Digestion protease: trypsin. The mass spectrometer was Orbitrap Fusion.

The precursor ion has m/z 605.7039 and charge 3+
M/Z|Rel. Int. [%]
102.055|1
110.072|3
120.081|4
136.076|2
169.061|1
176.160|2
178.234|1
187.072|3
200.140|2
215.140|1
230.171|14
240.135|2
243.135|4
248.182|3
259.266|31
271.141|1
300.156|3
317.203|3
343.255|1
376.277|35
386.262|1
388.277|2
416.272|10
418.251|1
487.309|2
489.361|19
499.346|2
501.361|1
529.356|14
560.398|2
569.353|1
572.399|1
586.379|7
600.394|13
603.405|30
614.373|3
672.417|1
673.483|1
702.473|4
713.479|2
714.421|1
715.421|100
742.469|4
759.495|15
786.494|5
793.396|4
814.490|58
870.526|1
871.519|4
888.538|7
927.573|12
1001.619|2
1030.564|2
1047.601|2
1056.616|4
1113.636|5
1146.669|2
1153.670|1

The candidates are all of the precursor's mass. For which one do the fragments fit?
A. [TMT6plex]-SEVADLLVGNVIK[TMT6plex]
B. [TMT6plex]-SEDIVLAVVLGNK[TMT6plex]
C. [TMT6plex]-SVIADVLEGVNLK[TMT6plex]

(C)

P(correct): 99%
Peak assignments: immonium E (102.06); int AD (187.07); int LE-CO (215.14); intact tag (230.17); int LE (243.14); int GVN (271.14); int IAD (300.16); b1 (317.20); y1 (376.28); a2 (388.28); b2 (416.27); y2 (489.36); a3 (501.36); b3 (529.36); a4 (572.40); y3-NH3 (586.38); b4 (600.39); y3 (603.41); y4 (702.47); b5 (715.42); y5-NH3 (742.47); y5 (759.50); a6 (786.49); b6 (814.49); y6-H2O (870.53); y6-NH3 (871.52); y6 (888.54); b7 (927.57); y7 (1001.62); b8 (1056.62); b9 (1113.64)